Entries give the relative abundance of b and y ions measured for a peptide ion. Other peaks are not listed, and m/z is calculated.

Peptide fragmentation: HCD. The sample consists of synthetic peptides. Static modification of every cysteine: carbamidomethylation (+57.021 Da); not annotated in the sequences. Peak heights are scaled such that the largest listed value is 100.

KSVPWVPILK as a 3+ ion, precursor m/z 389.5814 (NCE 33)
147.113; 42 "y1"
216.134; 2 "b2"
235.670; 35 "y4²⁺"
260.197; 90 "y2"
299.671; 3 "b5²⁺"
315.203; 22 "b3"
373.281; 24 "y3"
412.255; 11 "b4"
470.334; 100 "y4"
569.402; 5 "y5"
598.335; 31 "b5"
697.403; 3 "b6"

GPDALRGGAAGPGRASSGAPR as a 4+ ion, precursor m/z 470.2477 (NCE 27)
155.081; 6 "b2"
175.119; 1 "y1"
270.108; 5 "b3"
272.172; 1 "y2"
305.669; 1 "b6²⁺"
319.174; 2 "y10³⁺"
334.180; 1 "b7²⁺"
338.181; 1 "y11³⁺"
341.146; 1 "b4"
361.860; 1 "y12³⁺"
362.690; 1 "b8²⁺"
398.209; 1 "b9²⁺"
400.230; 1 "y4"
429.731; 1 "y9²⁺"
433.728; 1 "b10²⁺"
454.230; 1 "b5"
462.238; 1 "b11²⁺"
475.587; 4 "y16³⁺"
478.257; 8 "y10²⁺"
487.262; 1 "y5"
506.768; 10 "y11²⁺"
513.282; 15 "y17³⁺"
536.961; 25 "y18³⁺"
542.286; 6 "y12²⁺"
574.294; 1 "y6"
575.303; 100 "y19³⁺"
577.805; 1 "y13²⁺"
606.316; 1 "y14²⁺"
607.654; 2 "y20³⁺"
610.331; 1 "b6"
634.826; 2 "y15²⁺"
645.331; 1 "y7"
724.374; 1 "b8"
768.387; 1 "b18²⁺"
795.411; 2 "b9"
866.448; 1 "b10"
923.469; 1 "b11"

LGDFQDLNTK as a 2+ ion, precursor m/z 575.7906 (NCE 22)
147.113; 18 "y1"
171.113; 67 "b2"
248.160; 34 "y2"
286.140; 97 "b3"
359.690; 5 "y6²⁺"
362.203; 45 "y3"
433.208; 38 "b4"
475.287; 33 "y4"
490.738; 37 "y8²⁺"
519.249; 17 "y9²⁺"
561.267; 34 "b5"
590.314; 100 "y5"
676.294; 18 "b6"
718.373; 98 "y6"
789.378; 11 "b7"
865.441; 60 "y7"
903.421; 6 "b8"
980.468; 66 "y8"
1004.468; 5 "b9"
1037.490; 91 "y9"

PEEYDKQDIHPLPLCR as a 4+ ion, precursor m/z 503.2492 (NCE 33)
175.119; 12 "y1"
227.103; 13 "b2"
273.147; 13 "y4²⁺"
335.150; 3 "y2"
356.145; 7 "b3"
378.215; 8 "y6²⁺"
419.191; 5 "b10³⁺"
446.745; 5 "y7²⁺"
451.542; 4 "b11³⁺"
489.237; 4 "b12³⁺"
519.209; 3 "b4"
545.286; 100 "y4"
552.284; 3 "y13³⁺"
559.282; 2 "b14³⁺"
559.754; 4 "b9²⁺"
595.298; 6 "y14³⁺"
624.830; 4 "y10²⁺"
628.283; 33 "b10²⁺"
634.235; 7 "b5"
638.312; 7 "y15³⁺"
658.370; 6 "y5"
676.810; 5 "b11²⁺"
688.877; 3 "y11²⁺"
746.390; 3 "y12²⁺"
755.423; 20 "y6"
892.443; 4 "y14²⁺"

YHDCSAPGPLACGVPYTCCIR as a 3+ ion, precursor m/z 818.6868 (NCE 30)
175.119; 7 "y1"
301.130; 5 "b2"
448.234; 2 "y3"
485.218; 21 "y7²⁺"
493.195; 13 "b9²⁺"
549.737; 6 "b10²⁺"
585.256; 7 "b11²⁺"
608.264; 3 "y4"
693.782; 4 "b13²⁺"
709.312; 12 "y5"
734.256; 23 "b6"
860.902; 3 "y15²⁺"
872.375; 10 "y6"
888.331; 13 "b8"
969.428; 100 "y7"
1098.467; 8 "b10"
1125.518; 9 "y9"
1169.504; 12 "b11"
1285.549; 7 "y10"
1356.586; 4 "y11"
1386.557; 4 "b13"
1485.625; 3 "b14"

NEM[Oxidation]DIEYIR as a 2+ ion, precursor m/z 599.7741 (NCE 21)
175.119; 34 "y1"
244.093; 64 "b2"
288.203; 21 "y2"
391.128; 23 "b3"
451.266; 41 "y3"
478.231; 26 "y7²⁺"
506.155; 21 "b4"
542.753; 33 "y8²⁺"
580.309; 84 "y4"
619.239; 21 "b5"
693.393; 26 "y5"
748.282; 11 "b6"
808.420; 62 "y6"
911.345; 6 "b7"
955.455; 100 "y7"
1024.429; 9 "b8"
1084.498; 2 "y8"

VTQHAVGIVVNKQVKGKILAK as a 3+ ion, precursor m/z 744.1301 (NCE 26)
147.113; 17 "y1"
201.123; 9 "b2"
218.150; 18 "y2"
331.234; 13 "y3"
466.241; 22 "b4"
537.278; 42 "b5"
556.879; 12 "y10²⁺"
613.901; 12 "y11²⁺"
629.434; 20 "y6"
636.346; 26 "b6"
663.435; 9 "y12²⁺"
687.896; 12 "b13²⁺"
693.368; 7 "b7"
712.969; 10 "y13²⁺"
737.430; 9 "b14²⁺"
757.529; 22 "y7"
798.022; 68 "y15²⁺"
801.478; 8 "b15²⁺"
806.452; 14 "b8"
847.556; 80 "y16²⁺"
856.598; 15 "y8"
883.075; 100 "y17²⁺"
905.520; 23 "b9"
950.578; 15 "b18²⁺"
951.604; 87 "y18²⁺"
984.656; 23 "y9"
1004.589; 10 "b10"
1007.120; 21 "b19²⁺"
1015.633; 15 "y19²⁺"
1042.639; 17 "b20²⁺"
1118.632; 9 "b11"

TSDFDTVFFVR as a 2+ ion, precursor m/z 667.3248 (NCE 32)
175.119; 25 "y1"
189.087; 45 "b2"
274.187; 13 "y2"
304.114; 61 "b3"
421.256; 29 "y3"
451.182; 5 "b4"
515.771; 1 "y8²⁺"
566.209; 8 "b5"
568.324; 85 "y4"
667.257; 3 "b6"
667.393; 49 "y5"
766.325; 1 "b7"
768.440; 83 "y6"
883.467; 100 "y7"
1030.536; 60 "y8"
1145.563; 71 "y9"
1232.595; 11 "y10"

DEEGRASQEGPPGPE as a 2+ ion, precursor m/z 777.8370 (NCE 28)
148.060; 1 "y1"
245.077; 9 "b2"
245.113; 90 "y2"
302.135; 7 "y3"
374.119; 1 "b3"
399.187; 53 "y4"
496.240; 100 "y5"
501.710; 1 "b9²⁺"
530.221; 7 "b10²⁺"
553.262; 34 "y6"
578.747; 13 "b11²⁺"
587.242; 11 "b5"
627.273; 7 "b12²⁺"
655.784; 8 "b13²⁺"
658.279; 8 "b6"
682.304; 5 "y7"
704.310; 1 "b14²⁺"
745.311; 9 "b7"
810.363; 3 "y8"
873.370; 23 "b8"
897.395; 3 "y9"
968.432; 2 "y10"
1002.412; 45 "b9"
1059.434; 85 "b10"
1124.533; 1 "y11"
1156.487; 27 "b11"
1181.555; 7 "y12"
1310.561; 47 "b13"

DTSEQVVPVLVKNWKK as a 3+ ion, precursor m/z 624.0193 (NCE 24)
147.113; 5 "y1"
217.082; 69 "b2"
275.208; 1 "y2"
304.114; 5 "b3"
352.216; 1 "y5²⁺"
401.750; 1 "y6²⁺"
433.157; 13 "b4"
458.292; 2 "y7²⁺"
461.287; 1 "y3"
507.827; 1 "y8²⁺"
556.353; 51 "y9²⁺"
561.215; 10 "b5"
575.330; 3 "y4"
605.887; 70 "y10²⁺"
655.421; 80 "y11²⁺"
660.284; 8 "b6"
703.425; 3 "y5"
719.451; 95 "y12²⁺"
759.352; 2 "b7"
783.972; 38 "y13²⁺"
802.493; 2 "y6"
827.488; 100 "y14²⁺"
878.012; 1 "y15²⁺"
915.577; 2 "y7"
1111.699; 15 "y9"
1210.767; 2 "y10"
1309.835; 1 "y11"

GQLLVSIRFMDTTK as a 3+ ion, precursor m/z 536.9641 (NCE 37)
147.113; 81 "y1"
186.087; 100 "b2"
248.160; 27 "y2"
299.171; 22 "b3"
349.208; 28 "y3"
464.235; 9 "y4"
549.784; 24 "y9²⁺"
599.318; 43 "y10²⁺"
655.860; 36 "y11²⁺"
712.403; 21 "y12²⁺"
742.344; 6 "y6"
1098.561; 27 "y9"
1197.630; 17 "y10"